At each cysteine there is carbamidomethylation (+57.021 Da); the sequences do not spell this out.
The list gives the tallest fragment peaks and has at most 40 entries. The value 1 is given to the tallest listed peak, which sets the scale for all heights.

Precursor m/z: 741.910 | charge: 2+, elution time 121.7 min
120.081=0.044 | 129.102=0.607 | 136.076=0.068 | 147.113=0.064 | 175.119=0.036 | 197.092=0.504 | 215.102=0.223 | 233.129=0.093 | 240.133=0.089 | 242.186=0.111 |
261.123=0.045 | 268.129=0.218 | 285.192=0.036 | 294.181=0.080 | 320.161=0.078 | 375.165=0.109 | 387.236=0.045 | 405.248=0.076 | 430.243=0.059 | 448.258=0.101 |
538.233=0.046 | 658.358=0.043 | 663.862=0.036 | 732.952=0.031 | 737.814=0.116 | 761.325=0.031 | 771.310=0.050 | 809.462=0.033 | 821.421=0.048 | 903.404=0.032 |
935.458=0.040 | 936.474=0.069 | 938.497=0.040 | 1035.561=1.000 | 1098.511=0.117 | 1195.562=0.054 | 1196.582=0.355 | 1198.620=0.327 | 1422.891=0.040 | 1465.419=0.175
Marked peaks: {"F immonium": 120.081, "a1+": 129.102, "Y immonium": 136.076, "y1+": 175.119, "int. YP-CO": 233.129, "int. YP": 261.123, "b2+": 285.192, "b3-H2O+": 430.243, "b3+": 448.258, "y10++": 663.862, "y6+": 809.462, "b7+": 935.458, "y7+": 938.497, "y8+": 1035.561, "y9+": 1198.620}
Top candidate: [Carbamyl]-IKYPENFFLLR (75%); else something unlisted (25%)

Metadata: Species sampled: Rattus norvegicus. Peptides were generated by digestion with trypsin. Acquisition instrument: Q Exactive.